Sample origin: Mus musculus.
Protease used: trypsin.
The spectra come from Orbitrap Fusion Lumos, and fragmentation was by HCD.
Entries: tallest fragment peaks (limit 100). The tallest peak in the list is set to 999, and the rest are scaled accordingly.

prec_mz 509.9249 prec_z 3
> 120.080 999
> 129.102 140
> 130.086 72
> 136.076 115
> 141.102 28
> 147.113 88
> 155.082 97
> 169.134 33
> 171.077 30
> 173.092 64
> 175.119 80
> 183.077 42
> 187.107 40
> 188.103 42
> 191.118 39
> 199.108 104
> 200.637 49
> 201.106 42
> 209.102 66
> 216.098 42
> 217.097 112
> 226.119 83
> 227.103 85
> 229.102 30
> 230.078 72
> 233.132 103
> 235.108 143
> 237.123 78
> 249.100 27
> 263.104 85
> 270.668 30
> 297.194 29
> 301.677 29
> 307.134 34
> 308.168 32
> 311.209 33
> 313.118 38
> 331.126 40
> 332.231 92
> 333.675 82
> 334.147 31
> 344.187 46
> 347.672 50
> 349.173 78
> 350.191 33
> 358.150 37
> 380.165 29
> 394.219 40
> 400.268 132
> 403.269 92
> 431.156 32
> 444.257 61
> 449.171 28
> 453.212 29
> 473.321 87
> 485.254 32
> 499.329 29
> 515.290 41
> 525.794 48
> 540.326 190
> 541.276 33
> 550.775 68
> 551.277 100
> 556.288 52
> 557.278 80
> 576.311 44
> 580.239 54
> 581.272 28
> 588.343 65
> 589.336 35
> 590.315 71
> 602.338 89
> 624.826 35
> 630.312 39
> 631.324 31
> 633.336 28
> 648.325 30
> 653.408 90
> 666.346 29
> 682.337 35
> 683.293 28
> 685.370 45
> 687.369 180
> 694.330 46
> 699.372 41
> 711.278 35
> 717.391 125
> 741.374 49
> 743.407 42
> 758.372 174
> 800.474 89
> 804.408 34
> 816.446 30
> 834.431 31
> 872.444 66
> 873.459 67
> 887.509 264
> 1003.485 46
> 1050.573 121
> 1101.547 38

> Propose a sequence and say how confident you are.
FDNTYSFIHAK[Carbamidomethyl]K (90%)

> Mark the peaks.
147.113 y1
332.231 y2
403.269 y3
540.326 y4
270.668 y4^2
653.408 y5
800.474 y6
887.509 y7
444.257 y7^2
1050.573 y8
525.794 y8^2
576.311 y9^2
633.336 y10^2
263.104 b2
129.102 y1-H2O
130.086 y1-NH3
624.826 y10-NH3^2
682.337 b11-H2O^2
235.108 a2
331.126 int(DNT)
394.219 int(HAK[Carbamidomethyl])
485.254 int(SFIH)
120.080 F immonium
136.076 Y immonium